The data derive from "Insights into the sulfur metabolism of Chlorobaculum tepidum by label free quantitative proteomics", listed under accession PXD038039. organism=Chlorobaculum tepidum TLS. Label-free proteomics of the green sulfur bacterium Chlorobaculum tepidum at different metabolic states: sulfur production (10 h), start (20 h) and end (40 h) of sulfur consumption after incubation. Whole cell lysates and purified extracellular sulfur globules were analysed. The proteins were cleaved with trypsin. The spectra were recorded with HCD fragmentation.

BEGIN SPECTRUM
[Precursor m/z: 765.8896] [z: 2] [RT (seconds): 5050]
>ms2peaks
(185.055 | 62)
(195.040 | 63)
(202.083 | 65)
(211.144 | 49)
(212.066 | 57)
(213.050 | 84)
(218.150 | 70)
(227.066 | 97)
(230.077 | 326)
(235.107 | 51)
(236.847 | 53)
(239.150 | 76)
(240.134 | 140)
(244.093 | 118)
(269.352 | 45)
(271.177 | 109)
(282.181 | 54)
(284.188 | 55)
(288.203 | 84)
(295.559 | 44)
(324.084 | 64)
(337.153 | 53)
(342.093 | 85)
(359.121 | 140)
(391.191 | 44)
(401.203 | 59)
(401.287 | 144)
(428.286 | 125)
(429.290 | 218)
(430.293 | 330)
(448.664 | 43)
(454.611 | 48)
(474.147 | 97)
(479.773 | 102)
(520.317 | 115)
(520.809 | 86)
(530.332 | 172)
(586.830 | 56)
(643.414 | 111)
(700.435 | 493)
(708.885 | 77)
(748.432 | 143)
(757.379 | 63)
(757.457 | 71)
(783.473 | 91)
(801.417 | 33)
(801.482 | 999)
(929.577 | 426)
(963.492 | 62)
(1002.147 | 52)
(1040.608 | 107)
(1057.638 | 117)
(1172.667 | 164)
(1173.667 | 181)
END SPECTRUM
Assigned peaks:
288.203	y2 +IR
401.287	y3 +I
530.332	y4 +E
643.414	y5 +I
700.435	y6 +G
801.482	y7 +T
929.577	y8 +K
1057.638	y9 +Q
1172.667	y10 +D
586.830	y10²⁺
230.077	b2 +DN
359.121	b3 +E
474.147	b4 +D
271.177	y2-NH3
783.473	y7-H2O
1040.608	y9-NH3
520.317	y9-H2O²⁺
520.809	y9-NH3²⁺
212.066	b2-H2O
213.050	b2-NH3
342.093	b3-NH3
202.083	a2
757.379	precursor-NH3²⁺
244.093	int NE
401.203	int TGIE
1173.667	y10 M+1
ID: DNEDQKTGIEIIR (very high)
PTMs: none
Formula: C63H107N19O25
Calculated mass: 1529.7686 Da
Precursor mass error: -2.5 ppm
Explained intensity: 66%
Cleavages seen: 10 of 12
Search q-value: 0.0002
Cleavage: one end was not made by the enzyme
Residues the ladder does not order: D1-N2, I12-R13